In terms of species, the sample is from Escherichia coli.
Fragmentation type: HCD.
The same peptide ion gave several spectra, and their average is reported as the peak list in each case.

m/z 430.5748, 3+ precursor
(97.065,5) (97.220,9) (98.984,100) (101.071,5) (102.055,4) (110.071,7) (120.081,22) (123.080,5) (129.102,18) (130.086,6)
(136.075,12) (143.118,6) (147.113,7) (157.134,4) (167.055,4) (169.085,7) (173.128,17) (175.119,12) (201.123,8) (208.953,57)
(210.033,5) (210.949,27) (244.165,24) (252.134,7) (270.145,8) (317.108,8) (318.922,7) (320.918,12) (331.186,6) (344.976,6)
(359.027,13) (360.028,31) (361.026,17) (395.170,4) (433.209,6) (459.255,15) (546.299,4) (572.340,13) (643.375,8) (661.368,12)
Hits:
  PATYLTALSQPK (secure)
Molecular formula: C59H96N14O18 | Protein: Penicillin-binding protein 1B (mrcB, P02919) | Species: Escherichia coli
Matched peaks: {"imm Q": 101.071, "y1-H2O": 129.102, "y1-NH3": 130.086, "imm Y": 136.075, "y1": 147.113, "y2": 244.165, "b3-H2O": 252.134, "b3": 270.145, "b4": 433.209, "y4": 459.255, "y5": 572.340, "y6": 643.375}